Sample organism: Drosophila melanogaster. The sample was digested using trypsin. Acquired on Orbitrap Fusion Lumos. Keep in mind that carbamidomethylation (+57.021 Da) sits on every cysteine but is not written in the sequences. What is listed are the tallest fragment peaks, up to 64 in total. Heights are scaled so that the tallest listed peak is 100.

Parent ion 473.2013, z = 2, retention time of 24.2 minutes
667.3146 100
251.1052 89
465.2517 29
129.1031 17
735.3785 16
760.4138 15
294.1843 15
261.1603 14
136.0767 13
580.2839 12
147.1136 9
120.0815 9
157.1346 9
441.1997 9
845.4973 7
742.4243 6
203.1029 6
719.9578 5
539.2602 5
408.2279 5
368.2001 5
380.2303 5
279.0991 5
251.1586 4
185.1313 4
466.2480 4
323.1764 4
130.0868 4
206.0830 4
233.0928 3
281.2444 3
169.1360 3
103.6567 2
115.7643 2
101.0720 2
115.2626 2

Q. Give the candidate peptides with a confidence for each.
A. DYSDGFGGK (0.99)

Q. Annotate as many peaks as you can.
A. y1 +K 147.1136, y3 +GG 261.1603, y4 +F 408.2279, y5 +G 465.2517, y6 +D 580.2839, y7 +S 667.3146, b2 +DY 279.0991, y1-H2O 129.1031, y1-NH3 130.0868, a2 251.1052, imm F 120.0815, imm Y 136.0767

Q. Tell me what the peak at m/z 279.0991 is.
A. m/z 279.0991 is identified as b2, representing the first 2 residues (DY), charge 1+.